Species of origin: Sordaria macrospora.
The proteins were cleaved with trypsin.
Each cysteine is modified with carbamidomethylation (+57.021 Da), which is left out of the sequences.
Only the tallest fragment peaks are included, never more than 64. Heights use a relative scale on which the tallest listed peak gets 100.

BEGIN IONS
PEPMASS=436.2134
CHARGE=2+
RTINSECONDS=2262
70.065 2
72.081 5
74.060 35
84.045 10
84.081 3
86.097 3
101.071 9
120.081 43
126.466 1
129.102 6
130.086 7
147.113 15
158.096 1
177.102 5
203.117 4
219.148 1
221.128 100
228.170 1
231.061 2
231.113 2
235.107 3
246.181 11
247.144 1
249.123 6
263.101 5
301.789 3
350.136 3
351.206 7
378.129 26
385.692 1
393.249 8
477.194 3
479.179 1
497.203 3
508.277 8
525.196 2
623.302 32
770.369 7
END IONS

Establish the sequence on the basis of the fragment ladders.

The precursor has m/z 436.2134 and charge 2+, which gives a neutral mass of 870.412 Da.

y series, C-terminal residue first, counted from water plus a proton (19.018):
y1 147.113: +128.095 = K
y2 246.181: +99.068 = V
y3 393.249: +147.068 = F
y4 508.277: +115.028 = D
y5 623.302: +115.025 = D
y6 770.369: +147.067 = F
Last y ion to whole peptide (MH+): 101.05 = T

b series read N-terminus first; origin at a proton (1.007):
b2 249.123: +248.116 = a gap, perhaps F + T
b4 479.179: +230.056 = tentatively D + D
The whole peptide (MH+ - H2O) lies 374.23 above the last b ion, matching a stretch that the mass alone does not identify

TFDDFVK is the matched peptide, and its calculated mass is 870.412 Da.

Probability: 99%
Fragment annotation:
* 221.128 = a2
* 120.081 = imm(F)
* 74.060 = a1
* 623.302 = y5
* 378.129 = internal FDD
* 147.113 = y1
* 246.181 = y2
* 393.249 = y3
* 508.277 = y4
* 770.369 = y6
* 130.086 = y1-17
* 129.102 = y1-18
* 249.123 = b2
* 72.081 = imm(V)
* 263.101 = internal FD
* 84.081 = imm(K-17)
* 477.194 = internal DDFV
* 235.107 = internal FD-28
* 231.113 = b2-18
* 525.196 = internal FDDF
* 231.061 = internal DD
* 219.148 = internal FV-28
* 247.144 = internal FV
* 228.170 = y2-18
* 385.692 = y6(2+)
* 479.179 = b4